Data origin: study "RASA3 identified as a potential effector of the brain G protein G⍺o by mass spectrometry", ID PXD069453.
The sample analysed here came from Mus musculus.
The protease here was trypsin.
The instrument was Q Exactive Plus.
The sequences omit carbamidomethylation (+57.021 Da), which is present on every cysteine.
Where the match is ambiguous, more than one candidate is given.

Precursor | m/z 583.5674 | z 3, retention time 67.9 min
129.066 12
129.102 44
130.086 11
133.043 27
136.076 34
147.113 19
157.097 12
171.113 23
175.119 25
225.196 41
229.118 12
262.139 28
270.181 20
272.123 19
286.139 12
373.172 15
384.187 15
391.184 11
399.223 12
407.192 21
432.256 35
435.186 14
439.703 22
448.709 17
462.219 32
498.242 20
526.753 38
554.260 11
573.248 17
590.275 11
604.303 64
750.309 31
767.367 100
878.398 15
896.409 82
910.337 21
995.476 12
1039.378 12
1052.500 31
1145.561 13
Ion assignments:
147.11 → y1
262.14 → y2
391.18 → y3
462.22 → y4
590.28 → y5
750.31 → y6
910.34 → y7
1039.38 → y8
435.19 → b4
129.10 → y1-H2O
130.09 → y1-NH3
373.17 → y3-H2O
573.25 → y5-NH3
407.19 → a4
272.12 → int. N[Deamidated]GV
133.04 → Imm-C(cam)
136.08 → Imm-Y
Proposed sequence: YN[Deamidated]GVFQECCQAEDK (prob. 0.95)
Mods: deamidation on N2
Monoisotopic mass: 1747.6818 Da
Intensity explained: 36%
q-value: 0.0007
Source protein: Albumin (ALB, P02769)
Position in protein: 184-197
Organism: Bos taurus